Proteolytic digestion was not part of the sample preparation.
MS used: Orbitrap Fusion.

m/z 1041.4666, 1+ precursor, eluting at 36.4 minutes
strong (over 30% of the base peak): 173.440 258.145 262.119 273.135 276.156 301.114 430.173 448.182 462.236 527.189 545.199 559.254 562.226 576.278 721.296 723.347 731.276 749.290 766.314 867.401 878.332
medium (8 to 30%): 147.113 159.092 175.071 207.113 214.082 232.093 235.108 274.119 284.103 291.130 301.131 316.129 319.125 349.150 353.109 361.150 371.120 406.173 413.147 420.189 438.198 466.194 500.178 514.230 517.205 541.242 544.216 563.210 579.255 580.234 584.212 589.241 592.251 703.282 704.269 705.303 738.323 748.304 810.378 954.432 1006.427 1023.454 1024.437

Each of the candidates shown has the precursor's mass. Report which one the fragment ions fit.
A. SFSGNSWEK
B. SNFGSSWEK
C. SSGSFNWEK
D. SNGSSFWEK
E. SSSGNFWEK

Candidate C: SSGSFNWEK.

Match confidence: confident
Assignments:
* 147.113 = y1
* 159.092 = imm(W)
* 175.071 = b2
* 207.113 = int SF-CO
* 232.093 = b3
* 235.108 = int SF
* 258.145 = y2-H2O
* 262.119 = int FN
* 273.135 = int NW-CO
* 276.156 = y2
* 291.130 = a4
* 301.114 = b4-H2O
* 301.131 = int NW
* 316.129 = int WE
* 319.125 = b4
* 349.150 = int SFN
* 406.173 = int GSFN
* 430.173 = int NWE
* 438.198 = a5
* 448.182 = b5-H2O
* 462.236 = y3
* 466.194 = b5
* 559.254 = y4-NH3
* 562.226 = b6-H2O
* 563.210 = b6-NH3
* 576.278 = y4
* 580.234 = b6
* 723.347 = y5
* 738.323 = a7
* 748.304 = b7-H2O
* 749.290 = b7-NH3
* 766.314 = b7
* 810.378 = y6
* 867.401 = y7
* 878.332 = b8-NH3
* 954.432 = y8
* 1023.454 = parent-H2O
* 1024.437 = parent-NH3